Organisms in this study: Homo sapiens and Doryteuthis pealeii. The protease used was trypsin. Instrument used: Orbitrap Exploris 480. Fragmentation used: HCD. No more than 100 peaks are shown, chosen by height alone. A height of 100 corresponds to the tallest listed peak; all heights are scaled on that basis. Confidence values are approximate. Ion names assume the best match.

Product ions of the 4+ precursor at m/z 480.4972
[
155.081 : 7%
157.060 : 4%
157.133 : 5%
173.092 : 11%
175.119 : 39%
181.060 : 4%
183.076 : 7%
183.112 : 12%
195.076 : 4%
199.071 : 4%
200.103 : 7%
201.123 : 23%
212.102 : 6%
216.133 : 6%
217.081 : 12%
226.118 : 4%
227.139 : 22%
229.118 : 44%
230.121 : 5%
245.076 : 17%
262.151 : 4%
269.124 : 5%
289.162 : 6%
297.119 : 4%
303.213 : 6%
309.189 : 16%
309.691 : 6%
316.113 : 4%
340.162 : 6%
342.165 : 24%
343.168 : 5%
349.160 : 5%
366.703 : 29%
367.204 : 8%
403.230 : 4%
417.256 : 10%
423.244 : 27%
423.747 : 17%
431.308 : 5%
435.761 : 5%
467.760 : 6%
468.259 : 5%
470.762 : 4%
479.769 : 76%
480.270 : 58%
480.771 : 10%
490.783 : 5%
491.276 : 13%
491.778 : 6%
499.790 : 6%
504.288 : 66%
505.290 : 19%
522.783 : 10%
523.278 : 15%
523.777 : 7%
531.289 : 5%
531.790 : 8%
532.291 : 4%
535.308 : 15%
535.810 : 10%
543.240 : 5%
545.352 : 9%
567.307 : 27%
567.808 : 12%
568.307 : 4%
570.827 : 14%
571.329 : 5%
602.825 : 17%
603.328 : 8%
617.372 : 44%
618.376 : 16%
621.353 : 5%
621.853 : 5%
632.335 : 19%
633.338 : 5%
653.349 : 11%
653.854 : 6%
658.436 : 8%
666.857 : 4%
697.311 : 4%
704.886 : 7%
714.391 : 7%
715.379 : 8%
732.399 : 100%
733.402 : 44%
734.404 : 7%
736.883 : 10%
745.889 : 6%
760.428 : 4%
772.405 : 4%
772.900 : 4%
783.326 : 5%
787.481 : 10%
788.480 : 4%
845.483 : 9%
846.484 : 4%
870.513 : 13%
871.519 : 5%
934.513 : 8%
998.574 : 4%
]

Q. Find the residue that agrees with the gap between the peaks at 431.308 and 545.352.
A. The gap comes to 114.044. The residue that fits is asparagine (N), residue mass 114.043.

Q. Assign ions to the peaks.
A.
- y1+, 175.119
- y2+, 303.213
- y3+, 431.308
- y4+, 545.352
- y5+, 658.436
- y6+, 787.481
- y7+, 934.513
- y7++, 467.760
- y8++, 531.790
- y9++, 567.307
- y10++, 602.825
- y11++, 653.349
- y14++, 745.889
- b2+, 229.118
- b6+, 543.240
- y7-CH4SO+, 870.513
- y7-CH4SO++, 435.761
- y8-CH4SO+, 998.574
- y8-CH4SO++, 499.790
- y8-H2O++, 522.783
- y8-NH3++, 523.278
- y9-CH4SO++, 535.308
- y10-CH4SO++, 570.827
- y11-CH4SO++, 621.353
- y14-H2O++, 736.883
- y15-H2O++, 772.405
- b8-H2O+, 697.311
- a2+, 201.123
- int DEA, 316.113
- b2+ isotope, 230.121
- y7++ isotope, 468.259
- y8-NH3++ isotope, 523.777
- y8++ isotope, 532.291
- y9-CH4SO++ isotope, 535.810
- y9++ isotope, 567.808
- y9++ 2nd isotope, 568.307
- y10-CH4SO++ isotope, 571.329
- y10++ isotope, 603.328
- y11-CH4SO++ isotope, 621.853
- y11++ isotope, 653.854
- y15-H2O++ isotope, 772.900
- y6+ isotope, 788.480
- y7-CH4SO+ isotope, 871.519

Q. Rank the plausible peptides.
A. LDEAGGATAAQM[Oxidation]ELNKKR 0.99

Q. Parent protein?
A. Myosin heavy chain isoform C (MYH, G4V4Y8, Doryteuthis pealeii), residues 1150 to 1167; the same sequence is also encoded elsewhere (other genes: 1).

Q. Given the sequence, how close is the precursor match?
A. theoretical_mz=480.4967; error=+1.0 ppm.

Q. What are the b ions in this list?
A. b2 and b6.